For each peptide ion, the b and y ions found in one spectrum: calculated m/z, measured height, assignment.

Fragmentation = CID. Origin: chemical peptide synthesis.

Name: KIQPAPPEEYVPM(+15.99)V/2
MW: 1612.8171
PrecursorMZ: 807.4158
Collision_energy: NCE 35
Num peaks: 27
265.122 12 y2
362.174 493 y3
370.245 20 b3
431.245 1 b8++
461.243 24 y4
467.298 3 b4
538.335 98 b5
577.298 4 b10++
624.306 10 y5
626.832 10 b11++
635.388 10 b6
675.359 21 b12++
732.440 4 b7
748.876 105 b13++
753.349 9 y6
861.483 12 b8
882.391 4 y7
979.444 11 y8
990.525 16 b9
1076.497 157 y9
1153.589 39 b10
1244.587 45 y11
1252.657 999 b11
1349.710 1 b12
1372.645 8 y12
1485.729 1 y13
1496.745 1 b13

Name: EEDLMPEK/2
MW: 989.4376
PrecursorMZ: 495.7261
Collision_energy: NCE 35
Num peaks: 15
147.113 6 y1
252.628 1 y4++
259.092 14 b2
276.155 10 y2
366.683 9 y6++
373.208 999 y3
374.119 121 b3
487.203 73 b4
504.249 655 y4
617.333 30 y5
618.244 34 b5
715.297 1 b6
732.360 80 y6
844.339 3 b7
861.402 1 y7

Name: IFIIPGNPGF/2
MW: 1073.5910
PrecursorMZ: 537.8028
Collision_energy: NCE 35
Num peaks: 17
166.086 46 y1
223.108 3 y2
261.160 13 b2
320.160 19 y3
374.244 113 b3
434.203 5 y4
487.328 558 b4
491.225 17 y5
584.381 9 b5
588.278 999 y6
641.402 7 b6
701.362 16 y7
755.445 28 b7
814.446 8 y8
852.498 2 b8
909.519 40 b9
961.514 21 y9

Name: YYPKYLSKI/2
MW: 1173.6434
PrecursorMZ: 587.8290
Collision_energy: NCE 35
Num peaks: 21
260.197 56 y2
276.644 1 b4++
312.192 2 y5++
327.134 204 b2
347.229 20 y3
358.176 4 b5++
376.239 6 y6++
424.766 590 y7++
458.234 11 b7++
460.313 18 y4
506.297 81 y8++
522.282 55 b8++
552.282 7 b4
623.376 66 y5
715.345 10 b5
751.471 30 y6
828.429 32 b6
848.524 999 y7
915.461 145 b7
1011.587 5 y8
1043.556 29 b8

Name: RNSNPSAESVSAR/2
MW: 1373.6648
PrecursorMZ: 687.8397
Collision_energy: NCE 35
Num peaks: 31
246.156 21 y2
271.151 38 b2
333.188 22 y3
358.183 65 b3
360.188 4 y7++
364.178 8 b7++
428.699 48 b8++
432.257 61 y4
452.230 9 y9++
472.215 363 b9++
472.226 363 b4
509.252 17 y10++
519.289 999 y5
565.265 36 b11++
569.279 45 b5
600.784 47 b12++
609.789 17 y12++
648.331 125 y6
656.311 447 b6
719.368 42 y7
727.348 177 b7
806.400 51 y8
856.391 845 b8
903.453 549 y9
943.423 177 b9
1017.496 119 y10
1042.491 311 b10
1104.528 170 y11
1129.523 102 b11
1200.560 266 b12
1218.571 374 y12

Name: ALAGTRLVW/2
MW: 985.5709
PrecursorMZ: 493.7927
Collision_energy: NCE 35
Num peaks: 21
185.128 120 b2
205.097 412 y1
256.166 46 b3
285.672 2 b6++
304.166 81 y2
313.187 13 b4
342.214 15 b7++
366.214 1 y6++
391.748 98 b8++
401.732 172 y7++
414.235 20 b5
417.250 19 y3
458.274 13 y8++
570.336 35 b6
573.351 30 y4
674.398 38 y5
683.420 128 b7
731.420 139 y6
782.488 999 b8
802.457 378 y7
915.541 1 y8

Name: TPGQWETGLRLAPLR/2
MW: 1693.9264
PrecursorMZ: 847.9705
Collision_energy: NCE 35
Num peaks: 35
256.129 5 b3
288.203 6 y2
384.188 36 b4
385.256 89 y3
448.295 7 y8++
456.293 62 y4
498.819 62 y9++
563.341 21 y10++
563.786 21 b10++
569.377 100 y5
570.267 31 b5
620.328 12 b11++
655.846 22 b12++
656.380 40 y11++
699.310 38 b6
704.373 26 b13++
720.410 50 y12++
725.478 23 y6
748.920 999 y13++
760.915 24 b14++
797.447 158 y14++
800.357 27 b7
857.379 6 b8
895.584 27 y8
970.463 7 b9
996.631 112 y9
1125.674 19 y10
1126.564 43 b10
1239.648 21 b11
1310.685 106 b12
1311.753 52 y11
1407.738 8 b13
1439.812 3 y12
1496.833 3 y13
1520.822 93 b14